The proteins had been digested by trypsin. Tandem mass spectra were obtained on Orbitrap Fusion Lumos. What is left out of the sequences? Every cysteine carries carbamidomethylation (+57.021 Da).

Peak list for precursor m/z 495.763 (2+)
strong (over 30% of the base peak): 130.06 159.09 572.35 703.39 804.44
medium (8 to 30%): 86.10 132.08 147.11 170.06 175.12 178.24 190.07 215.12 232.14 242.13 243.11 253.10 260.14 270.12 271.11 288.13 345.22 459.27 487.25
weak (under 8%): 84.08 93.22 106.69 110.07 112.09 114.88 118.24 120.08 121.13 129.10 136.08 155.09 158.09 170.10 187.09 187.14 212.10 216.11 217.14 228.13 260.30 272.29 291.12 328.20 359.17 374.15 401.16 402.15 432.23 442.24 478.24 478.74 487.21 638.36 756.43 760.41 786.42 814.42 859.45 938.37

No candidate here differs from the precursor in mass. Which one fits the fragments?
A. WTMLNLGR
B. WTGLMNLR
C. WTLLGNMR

Final answer: A, WTMLNLGR. b and y ions matched: 8 for A, 4 for B and 4 for C.

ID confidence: confident
Fragment matches: imm. L/I (86.10), imm. R-NH3 (112.09), y(1)-NH3 (158.09), imm. W (159.09), y(1) (175.12), y(2)-NH3 (215.12), internal LN (228.13), y(2) (232.14), a(2) (260.14), b(2)-H2O (270.12), b(2) (288.13), y(3)-NH3 (328.20), y(3) (345.22), internal MLN (359.17), b(3)-H2O (401.16), y(4)-NH3 (442.24), y(4) (459.27), precursor-NH3++ (487.25), y(5) (572.35), y(6) (703.39), y(7)-H2O (786.42), y(7) (804.44)